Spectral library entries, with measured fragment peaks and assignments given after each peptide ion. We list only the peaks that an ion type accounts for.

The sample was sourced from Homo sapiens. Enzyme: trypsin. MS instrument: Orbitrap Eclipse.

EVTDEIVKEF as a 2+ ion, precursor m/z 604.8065
86.096	178	imm. L/I
120.080	249	imm. F
166.086	203	y1
201.123	999	a2
211.107	98	b2-18
217.081	135	TD internal
228.169	129	VK internal
229.118	295	b2
277.118	154	y2-18
312.154	104	b3-18
346.126	235	TDE internal
423.226	484	y3
459.209	124	TDEI internal
522.292	205	y4
556.222	114	b5-18
635.383	180	y5
764.418	160	y6
879.446	145	y7
980.499	375	y8
Probability: 99%